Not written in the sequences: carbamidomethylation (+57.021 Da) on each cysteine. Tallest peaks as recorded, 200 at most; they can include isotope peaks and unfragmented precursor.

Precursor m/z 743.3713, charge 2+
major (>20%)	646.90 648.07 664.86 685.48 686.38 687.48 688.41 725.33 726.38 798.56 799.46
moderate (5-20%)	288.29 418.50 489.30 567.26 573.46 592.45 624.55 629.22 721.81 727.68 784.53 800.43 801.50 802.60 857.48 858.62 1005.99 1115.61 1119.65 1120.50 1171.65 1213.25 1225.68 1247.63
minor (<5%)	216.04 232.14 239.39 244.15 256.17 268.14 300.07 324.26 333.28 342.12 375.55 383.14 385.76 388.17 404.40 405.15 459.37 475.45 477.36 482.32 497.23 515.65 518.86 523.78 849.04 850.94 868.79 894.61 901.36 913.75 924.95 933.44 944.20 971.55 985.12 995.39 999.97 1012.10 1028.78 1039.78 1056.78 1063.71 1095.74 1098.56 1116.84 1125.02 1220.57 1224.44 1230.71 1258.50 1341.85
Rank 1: [Delta:H(2)C(2)]-VLQDM[Oxidation]GLPTGAEGR (prob. 90%)
Calculated monoisotopic mass: 1484.7293 Da; Error: -0.9 ppm; Bonds covered: 8 of 13; Protein: Interleukin enhancer-binding factor 3 (ILF3, Q12906); Residues: 461-474; Protein's organism: Homo sapiens; Precursor neutral mass: 1484.728 Da
What each peak is: 232.14 (y2+); 482.32 (b4+); 489.30 (y5+); 624.55 (y12++); 629.22 (b5+); 687.48 (y7+); 688.41 (y7+ M+1); 799.46 (b7+); 800.43 (y8+); 857.48 (y9+); 858.62 (y9+ M+1); 1119.65 (y11+); 1247.63 (y12+)

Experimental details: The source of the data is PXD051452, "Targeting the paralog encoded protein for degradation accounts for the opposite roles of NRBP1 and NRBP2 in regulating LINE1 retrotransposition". The sample was sourced from Homo sapiens. Sample conditions: strain: MCF-7; material: cells; extract: immunoprecipitate, in-gel trypsin digest. The proteins were cleaved with trypsin. Fragment masses are of low resolution, good to about 0.5 m/z.